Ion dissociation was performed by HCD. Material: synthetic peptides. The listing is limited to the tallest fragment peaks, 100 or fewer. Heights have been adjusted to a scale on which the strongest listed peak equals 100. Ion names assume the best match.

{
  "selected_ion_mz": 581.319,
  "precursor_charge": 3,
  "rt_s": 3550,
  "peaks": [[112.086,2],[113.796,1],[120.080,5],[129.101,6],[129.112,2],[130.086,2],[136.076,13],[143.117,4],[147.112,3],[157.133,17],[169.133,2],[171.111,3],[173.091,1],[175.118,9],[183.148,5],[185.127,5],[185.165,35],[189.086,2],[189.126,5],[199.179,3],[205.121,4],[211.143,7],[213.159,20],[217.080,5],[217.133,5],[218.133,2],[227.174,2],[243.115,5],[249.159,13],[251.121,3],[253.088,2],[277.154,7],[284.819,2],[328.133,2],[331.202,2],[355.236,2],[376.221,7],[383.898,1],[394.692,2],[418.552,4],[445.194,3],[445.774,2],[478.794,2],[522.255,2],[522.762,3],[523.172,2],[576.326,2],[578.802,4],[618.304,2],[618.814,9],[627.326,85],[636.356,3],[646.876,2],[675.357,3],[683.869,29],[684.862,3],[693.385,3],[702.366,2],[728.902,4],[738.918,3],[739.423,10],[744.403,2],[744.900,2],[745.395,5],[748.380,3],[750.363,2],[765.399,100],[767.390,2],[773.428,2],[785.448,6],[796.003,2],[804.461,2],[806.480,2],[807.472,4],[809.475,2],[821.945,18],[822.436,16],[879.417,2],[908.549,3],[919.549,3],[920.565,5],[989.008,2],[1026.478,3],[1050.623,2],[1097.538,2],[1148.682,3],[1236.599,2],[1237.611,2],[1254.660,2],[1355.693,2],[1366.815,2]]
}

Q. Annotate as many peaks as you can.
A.
y1	175.12
y5	636.36
y6	765.40
y8++	522.26
y9++	578.80
y10++	627.33
y11++	683.87
y13++	821.95
b2	213.16
b3	376.22
y6-NH3	748.38
y7-NH3	879.42
y8-NH3	1026.48
y10-NH3	1236.60
y10-NH3++	618.81
y11-NH3++	675.36
a2	185.17
int. LP-CO	183.15
int. LP	211.14
int. LY-CO	249.16
int. LY	277.15
Imm-R-NH3	112.09
Imm-F	120.08
Imm-R	129.11
Imm-Y	136.08
y10-NH3 iso1	1237.61

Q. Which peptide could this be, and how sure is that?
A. VLYLPLFMEAFSRR
Conf.: confident, 99%
Competing matches: none

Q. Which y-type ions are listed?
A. y1, y5, y6, y8, y9, y10, y11 and y13.

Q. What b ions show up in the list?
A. b2 and b3.

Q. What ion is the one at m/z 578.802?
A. It is y9++ at m/z 578.802: the last 9 residues (LFMEAFSRR), charge 2+.